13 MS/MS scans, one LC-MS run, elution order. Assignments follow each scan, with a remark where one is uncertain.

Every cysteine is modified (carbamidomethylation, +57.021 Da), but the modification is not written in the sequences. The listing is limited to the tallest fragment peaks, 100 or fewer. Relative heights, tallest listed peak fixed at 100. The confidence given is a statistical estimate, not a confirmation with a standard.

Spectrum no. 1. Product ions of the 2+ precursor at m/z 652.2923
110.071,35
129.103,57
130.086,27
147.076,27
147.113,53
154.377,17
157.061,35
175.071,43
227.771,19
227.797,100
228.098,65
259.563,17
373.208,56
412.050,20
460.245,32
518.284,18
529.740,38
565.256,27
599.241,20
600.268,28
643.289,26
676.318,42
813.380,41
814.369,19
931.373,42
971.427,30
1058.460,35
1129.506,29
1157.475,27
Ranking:
1. SSASGTHSESPEK: 99%
PTMs: none; Molecular formula: C51H82N16O24; Calculated mass: 1302.5688 Da; Matched intensity: 78%; Bond coverage: 8 of 12; Residues whose order the peaks leave open: G5-T6, S8-E9, P11-E12
Ions assigned:
m/z 147.113: y1
m/z 373.208: y3
m/z 460.245: y4
m/z 676.318: y6
m/z 813.380: y7
m/z 971.427: y9
m/z 1058.460: y10
m/z 529.740: y10²⁺
m/z 1129.506: y11
m/z 565.256: y11²⁺
m/z 175.071: b2
m/z 931.373: b10
m/z 1157.475: b12
m/z 129.103: y1-H2O
m/z 130.086: y1-NH3
m/z 600.268: y12-NH3²⁺
m/z 157.061: b2-H2O
m/z 228.098: b3-H2O
m/z 147.076: a2
m/z 643.289: precursor-H2O²⁺
m/z 110.071: imm. H

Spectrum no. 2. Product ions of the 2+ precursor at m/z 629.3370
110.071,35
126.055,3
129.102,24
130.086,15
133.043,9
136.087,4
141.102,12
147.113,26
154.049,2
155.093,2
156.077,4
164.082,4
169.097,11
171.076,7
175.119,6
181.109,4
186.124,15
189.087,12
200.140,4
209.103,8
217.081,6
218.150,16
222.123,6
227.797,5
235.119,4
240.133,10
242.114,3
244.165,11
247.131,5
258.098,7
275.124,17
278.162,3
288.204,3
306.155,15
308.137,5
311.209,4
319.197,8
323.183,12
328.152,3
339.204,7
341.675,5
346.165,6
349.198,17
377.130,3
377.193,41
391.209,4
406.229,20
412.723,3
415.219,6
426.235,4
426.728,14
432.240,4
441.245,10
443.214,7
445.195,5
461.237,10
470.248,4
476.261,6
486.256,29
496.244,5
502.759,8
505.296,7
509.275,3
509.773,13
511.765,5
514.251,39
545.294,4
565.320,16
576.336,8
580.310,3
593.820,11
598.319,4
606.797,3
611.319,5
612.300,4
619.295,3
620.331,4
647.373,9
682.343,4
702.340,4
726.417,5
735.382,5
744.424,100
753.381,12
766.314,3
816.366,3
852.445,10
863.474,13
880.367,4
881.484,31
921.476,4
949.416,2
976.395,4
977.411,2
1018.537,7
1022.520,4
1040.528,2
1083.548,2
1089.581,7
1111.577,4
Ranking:
1. APAHHPAAVSTAK: 99%
PTMs: none; Molecular formula: C55H88N18O16; Calculated mass: 1256.6626 Da; Matched intensity: 76%; Bond coverage: 12 of 12; Residues whose order the peaks leave open: none
Ions assigned:
m/z 147.113: y1
m/z 218.150: y2
m/z 319.197: y3
m/z 406.229: y4
m/z 505.296: y5
m/z 576.336: y6
m/z 647.373: y7
m/z 744.424: y8
m/z 881.484: y9
m/z 441.245: y9²⁺
m/z 1018.537: y10
m/z 509.773: y10²⁺
m/z 1089.581: y11
m/z 545.294: y11²⁺
m/z 593.820: y12²⁺
m/z 169.097: b2
m/z 240.133: b3
m/z 377.193: b4
m/z 514.251: b5
m/z 306.155: b6²⁺
m/z 682.343: b7
m/z 341.675: b7²⁺
m/z 753.381: b8
m/z 852.445: b9
m/z 426.728: b9²⁺
m/z 470.248: b10²⁺
m/z 1040.528: b11
m/z 129.102: y1-H2O
m/z 130.086: y1-NH3
m/z 200.140: y2-H2O
m/z 726.417: y8-H2O
m/z 863.474: y9-H2O
m/z 432.240: y9-H2O²⁺
m/z 222.123: b3-H2O
m/z 496.244: b5-H2O
m/z 921.476: b10-H2O
m/z 461.237: b10-H2O²⁺
m/z 1022.520: b11-H2O
m/z 511.765: b11-H2O²⁺
m/z 141.102: a2
m/z 349.198: a4
m/z 486.256: a5
m/z 620.331: precursor-H2O²⁺
m/z 171.076: internal ST-H2O
m/z 181.109: internal AH-CO
m/z 189.087: internal ST
m/z 209.103: internal AH
m/z 235.119: internal HP
m/z 247.131: internal HH-CO
m/z 275.124: internal HH
m/z 339.204: internal PAAV
m/z 426.235: internal PAAVS
m/z 443.214: internal PAHH
m/z 110.071: imm. H

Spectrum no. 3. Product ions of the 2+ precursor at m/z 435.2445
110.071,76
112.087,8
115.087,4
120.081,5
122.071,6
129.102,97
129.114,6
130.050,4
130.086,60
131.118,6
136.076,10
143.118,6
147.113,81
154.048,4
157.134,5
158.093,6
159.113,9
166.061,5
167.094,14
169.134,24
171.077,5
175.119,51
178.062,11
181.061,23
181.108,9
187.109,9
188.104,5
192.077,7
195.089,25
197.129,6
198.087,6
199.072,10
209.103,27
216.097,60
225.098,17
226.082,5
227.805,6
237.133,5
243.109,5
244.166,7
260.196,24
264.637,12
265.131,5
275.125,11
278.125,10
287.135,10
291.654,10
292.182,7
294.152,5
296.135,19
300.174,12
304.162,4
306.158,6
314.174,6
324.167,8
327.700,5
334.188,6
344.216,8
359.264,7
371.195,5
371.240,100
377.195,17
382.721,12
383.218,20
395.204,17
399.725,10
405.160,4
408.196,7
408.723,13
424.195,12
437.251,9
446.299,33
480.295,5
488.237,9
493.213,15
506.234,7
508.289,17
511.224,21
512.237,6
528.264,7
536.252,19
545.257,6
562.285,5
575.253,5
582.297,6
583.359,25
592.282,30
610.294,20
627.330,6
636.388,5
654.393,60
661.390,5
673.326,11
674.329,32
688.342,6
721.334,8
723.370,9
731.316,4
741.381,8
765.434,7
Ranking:
1. SQAHSVLK: 99%
PTMs: none; Molecular formula: C37H64N12O12; Calculated mass: 868.4767 Da; Matched intensity: 56%; Bond coverage: 6 of 7; Residues whose order the peaks leave open: S1-Q2
Ions assigned:
m/z 147.113: y1
m/z 260.196: y2
m/z 359.264: y3
m/z 446.299: y4
m/z 583.359: y5
m/z 292.182: y5²⁺
m/z 654.393: y6
m/z 327.700: y6²⁺
m/z 216.097: b2
m/z 287.135: b3
m/z 424.195: b4
m/z 511.224: b5
m/z 610.294: b6
m/z 723.370: b7
m/z 129.102: y1-H2O
m/z 130.086: y1-NH3
m/z 636.388: y6-H2O
m/z 382.721: y7-H2O²⁺
m/z 383.218: y7-NH3²⁺
m/z 198.087: b2-H2O
m/z 199.072: b2-NH3
m/z 493.213: b5-H2O
m/z 592.282: b6-H2O
m/z 188.104: a2
m/z 582.297: a6
m/z 159.113: internal SV-CO
m/z 181.108: internal AH-CO
m/z 187.109: internal SV
m/z 209.103: internal AH
m/z 225.098: internal HS
m/z 278.125: internal AHS-H2O
m/z 296.135: internal AHS
m/z 306.158: internal HSV-H2O
m/z 324.167: internal HSV
m/z 395.204: internal AHSV
m/z 437.251: internal HSVL
m/z 110.071: imm. H

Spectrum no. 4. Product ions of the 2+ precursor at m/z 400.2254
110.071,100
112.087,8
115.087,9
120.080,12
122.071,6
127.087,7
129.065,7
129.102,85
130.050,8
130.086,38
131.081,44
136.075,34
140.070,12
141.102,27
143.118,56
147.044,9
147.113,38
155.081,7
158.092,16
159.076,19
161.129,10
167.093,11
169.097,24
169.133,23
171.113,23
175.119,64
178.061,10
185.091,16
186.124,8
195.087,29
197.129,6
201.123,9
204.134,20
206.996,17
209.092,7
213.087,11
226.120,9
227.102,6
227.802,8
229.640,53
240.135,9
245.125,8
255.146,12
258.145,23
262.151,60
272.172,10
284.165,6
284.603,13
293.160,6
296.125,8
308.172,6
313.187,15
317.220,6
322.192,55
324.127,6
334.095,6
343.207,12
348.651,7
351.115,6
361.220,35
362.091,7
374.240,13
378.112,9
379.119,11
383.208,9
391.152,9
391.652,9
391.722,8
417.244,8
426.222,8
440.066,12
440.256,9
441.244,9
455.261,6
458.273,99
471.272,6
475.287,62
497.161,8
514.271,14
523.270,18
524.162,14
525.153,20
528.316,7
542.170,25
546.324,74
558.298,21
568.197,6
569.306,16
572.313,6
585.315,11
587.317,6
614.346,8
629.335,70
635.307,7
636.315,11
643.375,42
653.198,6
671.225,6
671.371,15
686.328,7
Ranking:
1. AVASQAPR: 80%
2. AVAPGGATR: 15%
The evidence is split between these peptides.
Ions assigned for the first candidate:
m/z 175.119: y1
m/z 272.172: y2
m/z 343.207: y3
m/z 471.272: y4
m/z 558.298: y5
m/z 629.335: y6
m/z 171.113: b2
m/z 158.092: y1-NH3
m/z 255.146: y2-NH3
m/z 143.118: a2
m/z 112.087: imm. R-NH3

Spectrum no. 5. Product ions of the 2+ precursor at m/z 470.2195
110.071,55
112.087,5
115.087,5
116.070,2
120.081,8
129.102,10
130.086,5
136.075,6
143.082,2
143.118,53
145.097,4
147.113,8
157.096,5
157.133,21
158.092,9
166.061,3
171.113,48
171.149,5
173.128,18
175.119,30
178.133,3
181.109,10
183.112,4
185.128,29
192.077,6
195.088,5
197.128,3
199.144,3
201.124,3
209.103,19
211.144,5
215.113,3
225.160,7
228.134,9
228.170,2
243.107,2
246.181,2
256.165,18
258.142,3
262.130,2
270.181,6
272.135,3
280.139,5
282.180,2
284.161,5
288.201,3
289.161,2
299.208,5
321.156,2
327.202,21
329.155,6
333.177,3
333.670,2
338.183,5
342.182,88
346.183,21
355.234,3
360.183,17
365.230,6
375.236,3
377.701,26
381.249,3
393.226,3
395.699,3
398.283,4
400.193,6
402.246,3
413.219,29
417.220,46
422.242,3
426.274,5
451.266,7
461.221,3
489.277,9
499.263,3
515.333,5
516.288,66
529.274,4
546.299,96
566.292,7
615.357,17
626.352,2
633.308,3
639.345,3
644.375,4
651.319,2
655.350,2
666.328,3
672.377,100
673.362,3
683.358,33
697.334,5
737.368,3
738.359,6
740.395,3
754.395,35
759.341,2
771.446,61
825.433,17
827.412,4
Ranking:
1. QNMDIYR: 90%
PTMs: none; Molecular formula: C39H62N12O13S; Calculated mass: 938.4280 Da; Matched intensity: 6%; Bond coverage: 5 of 6; Residues whose order the peaks leave open: Q1-N2
Ions assigned:
m/z 175.119: y1
m/z 338.183: y2
m/z 451.266: y3
m/z 566.292: y4
m/z 697.334: y5
m/z 243.107: b2
m/z 158.092: y1-NH3
m/z 321.156: y2-NH3
m/z 215.113: a2
m/z 112.087: imm. R-NH3
m/z 136.075: imm. Y

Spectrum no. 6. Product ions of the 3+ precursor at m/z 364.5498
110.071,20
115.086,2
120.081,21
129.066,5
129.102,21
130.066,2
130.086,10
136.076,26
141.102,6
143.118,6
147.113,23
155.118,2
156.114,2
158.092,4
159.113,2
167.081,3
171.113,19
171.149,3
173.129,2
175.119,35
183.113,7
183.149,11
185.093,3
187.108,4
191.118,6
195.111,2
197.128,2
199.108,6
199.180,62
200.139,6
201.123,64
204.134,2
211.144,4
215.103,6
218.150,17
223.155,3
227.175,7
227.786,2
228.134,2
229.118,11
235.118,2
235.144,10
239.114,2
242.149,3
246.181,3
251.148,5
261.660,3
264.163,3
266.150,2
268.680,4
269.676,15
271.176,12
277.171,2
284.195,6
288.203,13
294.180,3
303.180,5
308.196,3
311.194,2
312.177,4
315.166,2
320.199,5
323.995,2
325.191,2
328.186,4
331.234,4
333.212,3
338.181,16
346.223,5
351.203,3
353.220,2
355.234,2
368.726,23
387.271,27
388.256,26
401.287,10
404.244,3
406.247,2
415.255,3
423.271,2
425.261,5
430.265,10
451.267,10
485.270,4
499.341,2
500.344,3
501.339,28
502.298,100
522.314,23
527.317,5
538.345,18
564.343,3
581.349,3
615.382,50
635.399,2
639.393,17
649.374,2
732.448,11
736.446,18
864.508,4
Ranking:
1. YVPPIPIHR: 90%
PTMs: none; Molecular formula: C53H82N14O11; Calculated mass: 1090.6287 Da; Matched intensity: 15%; Bond coverage: 7 of 8; Residues whose order the peaks leave open: Y1-V2
Ions assigned:
m/z 175.119: y1
m/z 312.177: y2
m/z 425.261: y3
m/z 522.314: y4
m/z 261.660: y4²⁺
m/z 635.399: y5
m/z 732.448: y6
m/z 415.255: y7²⁺
m/z 277.171: y7³⁺
m/z 158.092: y1-NH3
m/z 649.374: b6-H2O
m/z 235.144: a2
m/z 110.071: imm. H
m/z 136.076: imm. Y

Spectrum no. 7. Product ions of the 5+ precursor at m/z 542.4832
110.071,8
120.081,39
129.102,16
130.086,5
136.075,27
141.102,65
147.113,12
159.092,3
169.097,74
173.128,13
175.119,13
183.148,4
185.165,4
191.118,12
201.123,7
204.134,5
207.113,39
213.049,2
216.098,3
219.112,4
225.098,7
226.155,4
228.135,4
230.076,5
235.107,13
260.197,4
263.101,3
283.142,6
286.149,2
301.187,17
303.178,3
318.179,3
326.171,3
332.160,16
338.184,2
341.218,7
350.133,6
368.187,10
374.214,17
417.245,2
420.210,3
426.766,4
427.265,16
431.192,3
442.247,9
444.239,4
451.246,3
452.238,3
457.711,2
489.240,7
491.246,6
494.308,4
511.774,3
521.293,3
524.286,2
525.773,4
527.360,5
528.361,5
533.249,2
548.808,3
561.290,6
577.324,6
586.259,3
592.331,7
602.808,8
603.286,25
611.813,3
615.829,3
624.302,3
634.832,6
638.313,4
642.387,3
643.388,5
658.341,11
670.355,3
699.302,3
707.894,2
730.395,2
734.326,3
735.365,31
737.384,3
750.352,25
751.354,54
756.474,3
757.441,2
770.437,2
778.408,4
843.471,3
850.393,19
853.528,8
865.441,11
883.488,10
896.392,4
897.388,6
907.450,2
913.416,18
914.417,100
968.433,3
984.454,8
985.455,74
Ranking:
1. SHIEIIHGYATFADGPRPTVEVNGK: 99%
PTMs: none; Molecular formula: C121H186N34O37; Calculated mass: 2707.3718 Da; Matched intensity: 18%; Bond coverage: 14 of 24; Residues whose order the peaks leave open: S1-H2, E4-G8, P16-E21
Ions assigned:
m/z 147.113: y1
m/z 204.134: y2
m/z 318.179: y3
m/z 417.245: y4
m/z 548.808: y10²⁺
m/z 577.324: y11²⁺
m/z 634.832: y12²⁺
m/z 670.355: y13²⁺
m/z 225.098: b2
m/z 338.184: b3
m/z 444.239: b8²⁺
m/z 525.773: b9²⁺
m/z 561.290: b10²⁺
m/z 611.813: b11²⁺
m/z 129.102: y1-H2O
m/z 130.086: y1-NH3
m/z 735.365: y14-NH3²⁺
m/z 602.808: b11-H2O²⁺
m/z 110.071: imm. H
m/z 120.081: imm. F
m/z 136.075: imm. Y
Probable second peptide in the scan: AFSWASVTSK/2 at m/z 542.28, with b2 219.112, y5 521.293, y6 592.331, y7 778.408, y8 865.441

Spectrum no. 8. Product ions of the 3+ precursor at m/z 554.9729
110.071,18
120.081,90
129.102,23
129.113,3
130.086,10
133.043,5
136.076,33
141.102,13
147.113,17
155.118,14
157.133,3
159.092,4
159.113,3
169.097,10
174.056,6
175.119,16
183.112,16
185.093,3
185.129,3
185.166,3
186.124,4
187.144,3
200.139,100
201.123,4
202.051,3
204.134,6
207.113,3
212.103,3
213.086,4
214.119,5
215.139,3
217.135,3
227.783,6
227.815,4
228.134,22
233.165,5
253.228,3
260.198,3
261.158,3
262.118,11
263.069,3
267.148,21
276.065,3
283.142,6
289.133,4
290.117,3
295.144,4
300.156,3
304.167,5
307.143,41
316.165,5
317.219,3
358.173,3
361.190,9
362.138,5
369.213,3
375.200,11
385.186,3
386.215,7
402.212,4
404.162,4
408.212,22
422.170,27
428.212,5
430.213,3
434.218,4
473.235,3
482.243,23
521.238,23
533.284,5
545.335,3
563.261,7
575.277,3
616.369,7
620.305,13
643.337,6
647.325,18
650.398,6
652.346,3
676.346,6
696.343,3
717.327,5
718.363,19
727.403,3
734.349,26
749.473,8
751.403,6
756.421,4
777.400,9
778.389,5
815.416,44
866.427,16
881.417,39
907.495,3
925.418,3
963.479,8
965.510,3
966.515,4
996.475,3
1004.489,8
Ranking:
1. KENVTALYQADLLGK: 90%
PTMs: none; Molecular formula: C74H123N19O24; Calculated mass: 1661.8988 Da; Matched intensity: 12%; Bond coverage: 7 of 14; Residues whose order the peaks leave open: K1-A6, Y8-Q9, D11-L12
Ions assigned:
m/z 147.113: y1
m/z 204.134: y2
m/z 317.219: y3
m/z 159.113: y3²⁺
m/z 545.335: y5
m/z 616.369: y6
m/z 907.495: y8
m/z 643.337: b6
m/z 756.421: b7
m/z 129.102: y1-H2O
m/z 130.086: y1-NH3
m/z 186.124: y2-H2O
m/z 727.403: y7-NH3
m/z 136.076: imm. Y

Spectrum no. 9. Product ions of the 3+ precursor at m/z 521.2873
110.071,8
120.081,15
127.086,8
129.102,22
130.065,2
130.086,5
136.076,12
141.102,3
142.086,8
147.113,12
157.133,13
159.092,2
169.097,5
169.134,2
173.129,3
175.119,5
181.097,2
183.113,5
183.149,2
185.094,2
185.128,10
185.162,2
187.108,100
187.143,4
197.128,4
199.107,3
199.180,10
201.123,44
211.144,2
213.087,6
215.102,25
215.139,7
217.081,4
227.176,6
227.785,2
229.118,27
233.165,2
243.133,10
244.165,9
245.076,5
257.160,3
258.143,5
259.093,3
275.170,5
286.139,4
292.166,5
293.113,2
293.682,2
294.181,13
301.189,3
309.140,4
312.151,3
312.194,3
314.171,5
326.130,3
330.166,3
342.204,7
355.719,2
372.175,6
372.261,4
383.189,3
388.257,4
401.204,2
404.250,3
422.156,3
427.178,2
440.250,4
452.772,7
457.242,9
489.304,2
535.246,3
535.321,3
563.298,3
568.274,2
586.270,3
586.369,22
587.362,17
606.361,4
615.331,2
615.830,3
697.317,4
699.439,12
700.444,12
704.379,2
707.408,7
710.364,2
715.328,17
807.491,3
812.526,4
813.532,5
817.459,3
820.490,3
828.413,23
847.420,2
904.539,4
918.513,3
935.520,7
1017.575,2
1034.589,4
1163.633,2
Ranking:
1. DVALEVDLTAYKPK: 99%
PTMs: none; Molecular formula: C71H116N16O23; Calculated mass: 1560.8399 Da; Matched intensity: 33%; Bond coverage: 12 of 13; Residues whose order the peaks leave open: D1-V2
Ions assigned:
m/z 147.113: y1
m/z 244.165: y2
m/z 372.261: y3
m/z 535.321: y4
m/z 606.361: y5
m/z 707.408: y6
m/z 820.490: y7
m/z 935.520: y8
m/z 1034.589: y9
m/z 1163.633: y10
m/z 215.102: b2
m/z 286.139: b3
m/z 129.102: y1-H2O
m/z 130.086: y1-NH3
m/z 187.108: a2
m/z 258.143: a3
m/z 314.171: internal ALE
m/z 330.166: internal DLT
m/z 401.204: internal DLTA
m/z 136.076: imm. Y
Probable second peptide in the scan: DLILPTIQK/2 at m/z 520.82, with b2 229.118, y2 275.170, b3 342.204, y3 388.257, y4 489.304, y6 699.439, y7 812.526

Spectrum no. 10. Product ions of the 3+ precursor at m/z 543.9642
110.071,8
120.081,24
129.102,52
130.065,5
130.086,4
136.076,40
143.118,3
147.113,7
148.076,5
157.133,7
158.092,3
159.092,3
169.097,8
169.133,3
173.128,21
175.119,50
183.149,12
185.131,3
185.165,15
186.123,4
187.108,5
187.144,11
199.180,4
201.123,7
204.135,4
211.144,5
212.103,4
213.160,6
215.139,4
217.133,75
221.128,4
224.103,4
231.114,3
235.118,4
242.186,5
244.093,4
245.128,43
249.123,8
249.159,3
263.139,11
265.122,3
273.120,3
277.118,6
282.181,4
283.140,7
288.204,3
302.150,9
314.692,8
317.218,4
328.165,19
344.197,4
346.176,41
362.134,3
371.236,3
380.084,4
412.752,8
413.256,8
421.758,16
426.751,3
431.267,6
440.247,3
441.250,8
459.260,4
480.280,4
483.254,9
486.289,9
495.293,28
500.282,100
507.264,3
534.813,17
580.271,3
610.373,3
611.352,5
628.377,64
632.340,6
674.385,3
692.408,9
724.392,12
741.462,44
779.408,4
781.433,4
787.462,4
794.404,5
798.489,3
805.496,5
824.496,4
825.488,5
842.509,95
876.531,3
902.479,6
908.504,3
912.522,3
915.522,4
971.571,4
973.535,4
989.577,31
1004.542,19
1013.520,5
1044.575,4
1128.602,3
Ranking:
1. SLNGTIEQLKEELR: 90%
PTMs: none; Molecular formula: C69H120N20O25; Calculated mass: 1628.8733 Da; Matched intensity: 8%; Bond coverage: 7 of 13; Residues whose order the peaks leave open: S1-L2, N3-I6, K10-E12
Ions assigned:
m/z 175.119: y1
m/z 288.204: y2
m/z 674.385: y5
m/z 787.462: y6
m/z 915.522: y7
m/z 1044.575: y8
m/z 201.123: b2
m/z 158.092: y1-NH3
m/z 173.128: a2

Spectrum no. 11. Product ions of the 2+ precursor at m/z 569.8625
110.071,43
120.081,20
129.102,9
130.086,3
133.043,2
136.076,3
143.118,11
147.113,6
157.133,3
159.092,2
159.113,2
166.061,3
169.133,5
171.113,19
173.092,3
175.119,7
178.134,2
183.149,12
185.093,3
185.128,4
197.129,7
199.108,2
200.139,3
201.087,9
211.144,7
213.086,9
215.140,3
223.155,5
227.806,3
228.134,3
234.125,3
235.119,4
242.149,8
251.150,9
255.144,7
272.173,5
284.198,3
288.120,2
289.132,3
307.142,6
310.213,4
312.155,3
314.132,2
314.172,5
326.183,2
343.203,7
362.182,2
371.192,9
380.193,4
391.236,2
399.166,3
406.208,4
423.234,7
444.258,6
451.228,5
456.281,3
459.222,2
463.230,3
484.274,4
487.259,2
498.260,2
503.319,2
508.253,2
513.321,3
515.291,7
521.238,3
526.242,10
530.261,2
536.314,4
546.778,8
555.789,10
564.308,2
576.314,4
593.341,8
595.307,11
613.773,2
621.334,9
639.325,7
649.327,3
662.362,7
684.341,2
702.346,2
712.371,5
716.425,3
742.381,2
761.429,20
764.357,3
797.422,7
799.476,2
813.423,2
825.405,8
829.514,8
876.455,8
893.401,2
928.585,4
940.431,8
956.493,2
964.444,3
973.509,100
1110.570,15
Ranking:
1. LPVINVGISVK: 90%
PTMs: none; Molecular formula: C53H95N13O14; Calculated mass: 1137.7121 Da; Matched intensity: 10%; Bond coverage: 6 of 10; Residues whose order the peaks leave open: N5-V6, G7-V10
Ions assigned:
m/z 147.113: y1
m/z 503.319: y5
m/z 716.425: y7
m/z 829.514: y8
m/z 928.585: y9
m/z 513.321: y10²⁺
m/z 211.144: b2
m/z 310.213: b3
m/z 129.102: y1-H2O
m/z 130.086: y1-NH3
m/z 456.281: y9-NH3²⁺
m/z 183.149: a2
Probable second peptide in the scan: IGLAELHPDVFATAPR/3 at m/z 569.64, with b2 171.113, y1 175.119, y2 272.173, b3 284.198, y4 444.258, b5 484.274, y5 515.291, y6 662.362, y7 761.429, y8 876.455, y9 973.509, y10 1110.570

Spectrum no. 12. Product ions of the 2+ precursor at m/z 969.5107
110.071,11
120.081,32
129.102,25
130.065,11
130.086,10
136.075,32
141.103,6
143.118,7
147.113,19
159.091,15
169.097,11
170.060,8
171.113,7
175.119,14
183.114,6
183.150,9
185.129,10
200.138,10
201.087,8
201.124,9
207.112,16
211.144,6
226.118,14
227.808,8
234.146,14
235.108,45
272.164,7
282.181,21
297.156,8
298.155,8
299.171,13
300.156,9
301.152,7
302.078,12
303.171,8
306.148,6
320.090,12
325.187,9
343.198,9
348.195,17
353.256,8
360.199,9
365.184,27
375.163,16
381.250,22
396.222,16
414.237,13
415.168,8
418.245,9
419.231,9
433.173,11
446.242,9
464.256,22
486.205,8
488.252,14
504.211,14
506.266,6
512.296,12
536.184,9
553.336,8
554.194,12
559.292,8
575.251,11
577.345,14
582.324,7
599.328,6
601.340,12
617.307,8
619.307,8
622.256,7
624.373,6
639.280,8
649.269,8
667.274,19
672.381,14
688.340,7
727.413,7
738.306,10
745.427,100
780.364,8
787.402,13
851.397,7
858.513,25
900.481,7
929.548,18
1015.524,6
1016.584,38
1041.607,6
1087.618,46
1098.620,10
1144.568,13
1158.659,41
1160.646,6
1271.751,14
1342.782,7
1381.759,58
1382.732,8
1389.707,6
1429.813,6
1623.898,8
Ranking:
1. YAICSALAASALPALVMSK at M+1: 90%
PTMs: only the fixed ones; Molecular formula: C86H145N21O25S2; Calculated mass: 1936.0162 Da; Matched intensity: 45%; Bond coverage: 16 of 18; Residues whose order the peaks leave open: Y1-A2, P13-A14
Ions assigned:
m/z 147.113: y1
m/z 234.146: y2
m/z 365.184: y3
m/z 464.256: y4
m/z 577.345: y5
m/z 745.427: y7
m/z 858.513: y8
m/z 929.548: y9
m/z 1016.584: y10
m/z 1087.618: y11
m/z 1158.659: y12
m/z 1271.751: y13
m/z 1342.782: y14
m/z 1429.813: y15
m/z 235.108: b2
m/z 348.195: b3
m/z 129.102: y1-H2O
m/z 130.086: y1-NH3
m/z 446.242: y4-H2O
m/z 727.413: y7-H2O
m/z 207.112: a2
m/z 272.164: internal SAL
m/z 282.181: internal ALP
m/z 301.152: internal AASA
m/z 343.198: internal SALA
m/z 381.250: internal PALV
m/z 599.328: internal PALVMS
m/z 136.075: imm. Y

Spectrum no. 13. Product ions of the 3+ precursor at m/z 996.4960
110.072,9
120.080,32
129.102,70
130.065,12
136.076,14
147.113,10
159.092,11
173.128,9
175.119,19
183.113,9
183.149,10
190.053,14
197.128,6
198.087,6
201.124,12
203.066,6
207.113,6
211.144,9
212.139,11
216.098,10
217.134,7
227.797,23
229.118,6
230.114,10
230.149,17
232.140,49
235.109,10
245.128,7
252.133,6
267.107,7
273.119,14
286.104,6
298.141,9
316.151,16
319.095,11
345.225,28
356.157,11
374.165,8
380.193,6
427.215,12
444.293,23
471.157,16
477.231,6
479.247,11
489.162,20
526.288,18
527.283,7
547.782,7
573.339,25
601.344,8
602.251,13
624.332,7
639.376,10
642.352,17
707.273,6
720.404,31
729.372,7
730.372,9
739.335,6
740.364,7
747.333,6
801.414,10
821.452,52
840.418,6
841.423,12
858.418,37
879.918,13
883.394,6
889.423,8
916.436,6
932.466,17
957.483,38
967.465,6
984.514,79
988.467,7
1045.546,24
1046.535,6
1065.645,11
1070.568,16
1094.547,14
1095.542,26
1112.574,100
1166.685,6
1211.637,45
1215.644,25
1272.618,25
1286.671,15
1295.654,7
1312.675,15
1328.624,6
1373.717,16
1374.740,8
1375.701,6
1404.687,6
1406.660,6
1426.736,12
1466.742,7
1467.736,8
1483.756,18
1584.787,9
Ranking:
1. DSTKPISEVLSDMTGNTVQYTFEVIGR: 99%
PTMs: none; Molecular formula: C129H207N33O46S; Calculated mass: 2986.4594 Da; Matched intensity: 65%; Bond coverage: 21 of 26; Residues whose order the peaks leave open: D1-S2, T3-I6, S11-D12
Ions assigned:
m/z 175.119: y1
m/z 232.140: y2
m/z 345.225: y3
m/z 444.293: y4
m/z 573.339: y5
m/z 720.404: y6
m/z 821.452: y7
m/z 984.514: y8
m/z 1112.574: y9
m/z 1211.637: y10
m/z 1312.675: y11
m/z 1426.736: y12
m/z 1483.756: y13
m/z 1584.787: y14
m/z 203.066: b2
m/z 642.352: b6
m/z 729.372: b7
m/z 858.418: b8
m/z 957.483: b9
m/z 479.247: b9²⁺
m/z 1070.568: b10
m/z 1272.618: b12
m/z 1094.547: y9-H2O
m/z 1095.542: y9-NH3
m/z 547.782: y9-H2O²⁺
m/z 1295.654: y11-NH3
m/z 1466.742: y13-NH3
m/z 286.104: b3-H2O
m/z 624.332: b6-H2O
m/z 840.418: b8-H2O
m/z 527.283: b10-NH3²⁺
m/z 879.918: b17-H2O²⁺
m/z 173.128: internal IS-CO
m/z 183.113: internal IS-H2O
m/z 183.149: internal PI-CO
m/z 198.087: internal NT-H2O
m/z 201.124: internal IS
m/z 211.144: internal PI
m/z 212.139: internal TK-H2O
m/z 216.098: internal NT
m/z 229.118: internal EV
m/z 230.149: internal TK
m/z 273.119: internal TGN
m/z 298.141: internal SEV-H2O
m/z 316.151: internal SEV
m/z 374.165: internal TGNT
m/z 427.215: internal PISE
m/z 477.231: internal TFEV
m/z 526.288: internal PISEV
m/z 120.080: imm. F
m/z 136.076: imm. Y
m/z 1467.736: y13-NH3 isotope

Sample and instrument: This one is from Mus musculus. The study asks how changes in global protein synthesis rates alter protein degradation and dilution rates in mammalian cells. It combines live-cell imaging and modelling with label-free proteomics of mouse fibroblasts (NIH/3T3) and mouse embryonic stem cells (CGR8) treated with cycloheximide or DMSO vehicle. Digest: trypsin. Peptides were fragmented with HCD and the spectra were recorded on Orbitrap Exploris 480.